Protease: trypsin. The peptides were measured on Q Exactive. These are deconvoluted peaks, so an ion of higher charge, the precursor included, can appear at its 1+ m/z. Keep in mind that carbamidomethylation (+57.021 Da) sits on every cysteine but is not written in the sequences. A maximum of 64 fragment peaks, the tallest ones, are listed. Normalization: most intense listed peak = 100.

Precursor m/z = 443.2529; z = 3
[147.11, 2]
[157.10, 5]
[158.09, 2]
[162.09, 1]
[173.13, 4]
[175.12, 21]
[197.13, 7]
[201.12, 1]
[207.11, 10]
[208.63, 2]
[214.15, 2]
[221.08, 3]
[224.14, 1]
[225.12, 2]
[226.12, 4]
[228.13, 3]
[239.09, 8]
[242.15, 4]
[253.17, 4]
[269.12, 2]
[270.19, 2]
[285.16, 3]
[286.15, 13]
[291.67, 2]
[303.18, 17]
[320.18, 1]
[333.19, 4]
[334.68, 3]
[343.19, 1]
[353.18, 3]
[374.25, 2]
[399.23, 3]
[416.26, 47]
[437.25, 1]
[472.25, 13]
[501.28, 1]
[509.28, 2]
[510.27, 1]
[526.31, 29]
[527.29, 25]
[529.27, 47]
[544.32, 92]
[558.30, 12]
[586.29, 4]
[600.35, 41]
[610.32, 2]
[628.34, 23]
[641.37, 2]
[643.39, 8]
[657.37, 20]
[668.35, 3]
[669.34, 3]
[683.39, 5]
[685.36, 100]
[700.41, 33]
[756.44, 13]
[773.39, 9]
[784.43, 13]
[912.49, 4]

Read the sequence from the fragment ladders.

Precursor m/z = 443.2529, charge = 3+, neutral mass = 1326.737 Da.

Reading the y ions from the C-terminus, with water plus a proton (19.018) as the start:
y1 175.12: +156.10 = R
y2 303.18: +128.06 = Q
y3 416.26: +113.08 = L/I
y4 544.32: +128.06 = Q
y5 643.39: +99.07 = V
y6 700.41: +57.02 = G
MH+ exceeds the last y ion by 627.33, corresponding to an open gap

b ions in order from the N-terminus, measured from a proton (1.007):
b2 270.19: +269.18 = possibly L/I + R (order not shown)
b4 472.25: +202.06 = possibly A + M, or D + S (order not shown)
b5 529.27: +57.02 = G
b6 628.34: +99.07 = V
b7 685.36: +57.02 = G
b8 784.43: +99.07 = V
b9 912.49: +128.06 = Q
(MH+ - H2O) less the final b ion: 397.24 = an open gap

The steps fix [269.18][202.06]GVGVQLQR, where a mass stands for residues that they leave open. I and L are not distinguished.

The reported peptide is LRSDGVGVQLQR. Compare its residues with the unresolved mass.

- LR: calculated 269.185, observed 269.18
- SD: calculated 202.059, observed 202.06
The peptide's calculated mass is 1326.737 Da.

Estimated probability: 0.99
Fragment matches: 685.36 b7; 544.32 y4; 416.26 y3; 529.27 b5; 600.35 a6; 700.41 y6; 526.31 y4-H2O; 527.29 y4-NH3; 628.34 b6; 175.12 y1; 657.37 a7; 303.18 y2; 472.25 b4; 756.44 a8; 286.15 y2-NH3; 784.43 b8; 643.39 y5; 683.39 y6-NH3; 157.10 internal-GV; 912.49 b9; 242.15 internal-QL; 253.17 b2-NH3; 285.16 internal-GVQ; 228.13 internal-VQ; 399.23 y3-NH3; 270.19 b2; 214.15 internal-QL-CO; 208.63 y3++; 158.09 y1-NH3; 501.28 a5; 343.19 b7++; 437.25 precursor-H2O+++